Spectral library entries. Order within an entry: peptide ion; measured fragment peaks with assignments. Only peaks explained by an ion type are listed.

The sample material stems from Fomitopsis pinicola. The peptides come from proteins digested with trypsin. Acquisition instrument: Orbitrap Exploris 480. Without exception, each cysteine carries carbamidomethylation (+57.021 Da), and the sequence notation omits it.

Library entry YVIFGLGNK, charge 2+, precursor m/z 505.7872
120.081 15 imm F
129.103 24 y1-H2O
130.087 10 y1-NH3
136.076 100 imm Y
147.112 11 y1
235.144 93 a2
261.156 8 y2
263.140 32 b2
318.179 37 y3
488.289 19 y5
635.350 27 y6
748.435 47 y7
Posterior probability: 99%

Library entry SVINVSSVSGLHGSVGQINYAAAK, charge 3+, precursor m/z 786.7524
129.102 15 y1-H2O
136.076 10 imm Y
147.113 20 y1
159.113 100 a2
186.123 10 NV-CO internal
187.108 72 b2
200.139 10 y2-H2O
214.119 11 NV internal
218.151 11 y2
228.133 40 IN internal
289.187 22 y3
300.192 17 b3
327.202 11 VIN internal
360.224 12 y4
396.221 10 b4-H2O
414.233 13 b4
637.333 15 y6
658.343 14 y13²⁺
743.393 11 y15²⁺
914.473 11 y19-H2O²⁺
923.484 53 y19²⁺
935.503 24 y9
973.022 11 y20²⁺
973.517 17 y20²⁺ 13C
1030.032 20 y21²⁺
1178.612 34 y12
1315.654 20 y13
Posterior probability: 99%

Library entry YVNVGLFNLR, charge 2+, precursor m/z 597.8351
120.081 24 imm F
136.076 100 imm Y
175.119 15 y1
235.144 52 a2
263.140 26 b2
377.183 21 b3
549.318 13 y4
719.419 63 y6
818.491 16 y7
932.522 55 y8
Posterior probability: 99%

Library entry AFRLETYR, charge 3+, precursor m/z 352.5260
120.081 57 imm F
136.076 11 imm Y
158.093 9 y1-NH3
175.119 36 y1
191.119 11 a2
338.180 6 y2
375.216 10 b3
419.230 26 y6²⁺
439.229 16 y3
483.763 18 y7-H2O²⁺
492.767 100 y7²⁺
568.277 8 y4
681.356 13 y5
Posterior probability: 99%